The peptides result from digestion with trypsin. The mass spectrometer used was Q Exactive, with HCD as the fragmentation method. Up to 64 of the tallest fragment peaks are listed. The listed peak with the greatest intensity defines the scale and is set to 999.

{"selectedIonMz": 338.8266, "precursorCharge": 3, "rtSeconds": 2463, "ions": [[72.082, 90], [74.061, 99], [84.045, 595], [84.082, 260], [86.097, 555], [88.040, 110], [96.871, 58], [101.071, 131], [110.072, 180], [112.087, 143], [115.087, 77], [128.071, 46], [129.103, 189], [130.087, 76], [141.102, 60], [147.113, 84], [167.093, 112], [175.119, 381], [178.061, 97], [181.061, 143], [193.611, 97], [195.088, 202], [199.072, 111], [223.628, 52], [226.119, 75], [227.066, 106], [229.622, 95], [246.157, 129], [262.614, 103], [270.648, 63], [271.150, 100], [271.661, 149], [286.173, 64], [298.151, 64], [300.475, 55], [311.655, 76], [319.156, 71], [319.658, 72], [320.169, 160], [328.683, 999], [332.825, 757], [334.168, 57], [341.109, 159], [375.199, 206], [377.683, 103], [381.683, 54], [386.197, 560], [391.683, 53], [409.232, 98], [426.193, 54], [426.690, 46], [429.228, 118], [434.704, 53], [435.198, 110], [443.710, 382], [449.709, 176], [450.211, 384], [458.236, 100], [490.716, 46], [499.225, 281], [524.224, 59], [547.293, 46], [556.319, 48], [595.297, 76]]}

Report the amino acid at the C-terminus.
The residue is arginine (R).

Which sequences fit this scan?
QDDNRPNR (confidence 90%)

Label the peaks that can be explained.
84.05 imm Q-NH3, 88.04 imm D, 101.07 a1, 112.09 imm R-NH3, 175.12 y1, 193.61 y3++, 227.07 b2-NH3, 271.15 y2-H2O, 271.66 y4++, 320.17 y5-NH3++, 328.68 y5++, 332.83 parent-H2O+++, 341.11 b3-H2O, 377.68 y6-NH3++, 386.20 y6++, 434.70 y7-H2O++, 435.20 y7-NH3++, 443.71 y7++

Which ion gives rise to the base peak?
You are looking at y5++ at m/z 328.683, which corresponds to the last 5 residues (NRPNR), charge 2+.

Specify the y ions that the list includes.
y1, y3, y4, y5, y6 and y7.

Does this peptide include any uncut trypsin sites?
It has none.

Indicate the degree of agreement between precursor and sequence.
Computed m/z 338.8286, giving -5.8 ppm error.